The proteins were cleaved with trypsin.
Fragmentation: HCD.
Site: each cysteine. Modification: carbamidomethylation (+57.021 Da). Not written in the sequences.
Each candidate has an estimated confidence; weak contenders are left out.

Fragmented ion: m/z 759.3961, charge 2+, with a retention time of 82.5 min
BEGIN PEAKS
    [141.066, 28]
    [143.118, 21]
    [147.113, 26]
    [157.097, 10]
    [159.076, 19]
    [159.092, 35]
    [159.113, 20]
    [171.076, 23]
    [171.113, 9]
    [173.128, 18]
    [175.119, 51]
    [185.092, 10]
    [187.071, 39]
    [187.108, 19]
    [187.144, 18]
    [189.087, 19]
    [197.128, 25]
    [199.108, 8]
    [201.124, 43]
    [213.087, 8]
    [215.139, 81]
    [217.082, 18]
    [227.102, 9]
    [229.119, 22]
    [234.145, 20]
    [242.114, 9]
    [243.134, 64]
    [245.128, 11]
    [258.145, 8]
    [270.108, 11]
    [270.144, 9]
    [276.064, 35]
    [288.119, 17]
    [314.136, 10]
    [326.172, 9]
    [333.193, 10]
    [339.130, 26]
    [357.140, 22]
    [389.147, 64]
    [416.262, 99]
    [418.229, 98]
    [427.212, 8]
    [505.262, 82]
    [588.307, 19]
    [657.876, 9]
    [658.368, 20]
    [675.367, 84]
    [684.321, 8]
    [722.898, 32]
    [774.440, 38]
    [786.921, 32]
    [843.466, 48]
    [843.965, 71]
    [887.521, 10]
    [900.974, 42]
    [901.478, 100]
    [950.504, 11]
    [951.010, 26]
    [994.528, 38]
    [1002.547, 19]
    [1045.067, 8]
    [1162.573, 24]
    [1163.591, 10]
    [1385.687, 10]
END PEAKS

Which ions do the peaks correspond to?
147.113: y1
234.145: y2
418.229: y4
505.262: y5
675.367: y7
774.440: y8
887.521: y9
1002.547: y10
1162.573: y11
243.134: b2
215.139: a2
258.145: int. GIS
389.147: int. LCD

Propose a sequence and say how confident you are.
ELLCDLVGISPSSK
Probability: 0.99

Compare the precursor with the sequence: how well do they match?
Calculation gives m/z 759.3976, hence an error of -2.0 ppm.

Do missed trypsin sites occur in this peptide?
None were missed.